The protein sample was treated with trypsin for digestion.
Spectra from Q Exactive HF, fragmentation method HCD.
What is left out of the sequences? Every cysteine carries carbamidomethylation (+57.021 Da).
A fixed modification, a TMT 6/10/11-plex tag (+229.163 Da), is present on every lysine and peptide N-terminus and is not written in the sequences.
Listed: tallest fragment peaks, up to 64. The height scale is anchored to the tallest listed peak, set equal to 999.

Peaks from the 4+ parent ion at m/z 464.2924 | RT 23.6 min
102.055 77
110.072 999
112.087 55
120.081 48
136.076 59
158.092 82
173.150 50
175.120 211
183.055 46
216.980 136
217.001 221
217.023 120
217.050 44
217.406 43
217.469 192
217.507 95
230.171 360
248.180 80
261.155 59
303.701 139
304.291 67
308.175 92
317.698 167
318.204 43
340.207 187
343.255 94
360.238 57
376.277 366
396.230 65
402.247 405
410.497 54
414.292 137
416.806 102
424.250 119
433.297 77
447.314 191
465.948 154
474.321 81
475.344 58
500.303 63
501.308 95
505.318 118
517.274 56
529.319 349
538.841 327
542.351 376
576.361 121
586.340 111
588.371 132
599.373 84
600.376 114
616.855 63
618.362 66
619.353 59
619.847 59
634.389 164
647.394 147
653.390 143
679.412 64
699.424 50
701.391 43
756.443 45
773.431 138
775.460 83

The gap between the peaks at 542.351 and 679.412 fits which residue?
The two peaks differ by 137.061; this matches histidine (H), residue mass 137.059.

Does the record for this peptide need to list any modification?
No, none.

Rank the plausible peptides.
  IAQHVEDVKK (prob. 0.99)

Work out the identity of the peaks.
110.072 (imm H), 542.351 (b3), 376.277 (y1), 230.171 (cleaved tag), 538.841 (y5^2), 340.207 (b4^2), 414.292 (b2), 588.371 (y6^2), 416.806 (y3^2), 343.255 (b1), 474.321 (y4^2), 102.055 (imm E), 679.412 (b4)

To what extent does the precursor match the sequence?
m/z calculated: 464.2909. Resulting error: +3.3 ppm.